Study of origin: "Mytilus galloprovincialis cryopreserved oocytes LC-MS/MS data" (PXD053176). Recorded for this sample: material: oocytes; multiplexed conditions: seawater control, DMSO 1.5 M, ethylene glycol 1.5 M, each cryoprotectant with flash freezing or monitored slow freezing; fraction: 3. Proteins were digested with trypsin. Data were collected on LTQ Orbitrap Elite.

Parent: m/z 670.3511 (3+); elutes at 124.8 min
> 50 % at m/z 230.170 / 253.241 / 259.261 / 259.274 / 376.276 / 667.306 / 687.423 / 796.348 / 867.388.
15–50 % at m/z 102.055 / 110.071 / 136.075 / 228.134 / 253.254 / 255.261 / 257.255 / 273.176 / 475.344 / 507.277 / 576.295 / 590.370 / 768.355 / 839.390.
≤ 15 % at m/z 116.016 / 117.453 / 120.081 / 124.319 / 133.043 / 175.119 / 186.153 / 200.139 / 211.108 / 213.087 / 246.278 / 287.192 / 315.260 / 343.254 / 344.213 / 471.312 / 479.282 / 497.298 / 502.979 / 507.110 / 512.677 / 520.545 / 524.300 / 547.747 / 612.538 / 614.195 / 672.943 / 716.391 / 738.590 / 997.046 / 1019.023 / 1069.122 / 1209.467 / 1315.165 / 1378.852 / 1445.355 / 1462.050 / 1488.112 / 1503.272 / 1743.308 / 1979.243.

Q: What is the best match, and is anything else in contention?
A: (tmt)-GGYC(cam)EAINLDPDVK(tmt), 99%

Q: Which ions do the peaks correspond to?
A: 102.055 Imm-E, 133.043 Imm-C(cam), 136.075 Imm-Y, 230.170 whole tag, 287.192 b1, 344.213 b2, 376.276 y1, 475.344 y2, 479.282 a3, 507.277 b3, 590.370 y3, 667.306 b4, 687.423 y4, 768.355 a5, 796.348 b5, 839.390 a6, 867.388 b6

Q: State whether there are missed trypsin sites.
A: The peptide contains none.